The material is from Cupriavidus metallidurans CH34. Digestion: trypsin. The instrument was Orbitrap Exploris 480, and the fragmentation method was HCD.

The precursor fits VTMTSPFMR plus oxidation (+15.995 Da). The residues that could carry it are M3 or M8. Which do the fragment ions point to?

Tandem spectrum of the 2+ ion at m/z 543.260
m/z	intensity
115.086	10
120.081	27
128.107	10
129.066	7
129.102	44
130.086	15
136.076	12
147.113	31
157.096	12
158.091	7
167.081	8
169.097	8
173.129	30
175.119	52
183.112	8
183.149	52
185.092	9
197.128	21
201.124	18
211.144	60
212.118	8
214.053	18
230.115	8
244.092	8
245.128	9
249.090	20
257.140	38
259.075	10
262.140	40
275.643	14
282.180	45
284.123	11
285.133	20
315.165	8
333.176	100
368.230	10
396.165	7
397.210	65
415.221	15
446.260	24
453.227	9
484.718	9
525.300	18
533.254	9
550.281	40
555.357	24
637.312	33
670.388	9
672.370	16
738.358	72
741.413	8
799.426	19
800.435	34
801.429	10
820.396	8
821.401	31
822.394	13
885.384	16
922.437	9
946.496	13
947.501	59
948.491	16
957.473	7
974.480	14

Judged by y(4) at 550.281, y(5) at 637.312 and y(6) at 738.358, the fit is to M3 and not to M8. The modified residue is M3: VTM[+15.9949]TSPFMR.

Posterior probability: 0.99
Labelled peaks: 738.358 = y(6) | 175.119 = y(1) | 550.281 = y(4) | 637.312 = y(5) | 821.401 = y(7)-CH4SO | 173.129 = a(2) | 120.081 = imm. F | 201.124 = b(2) | 275.643 = y(4)(2+) | 533.254 = y(4)-NH3 | 453.227 = y(3) | 484.718 = y(8)-H2O(2+) | 183.112 = b(2)-H2O | 158.091 = y(1)-NH3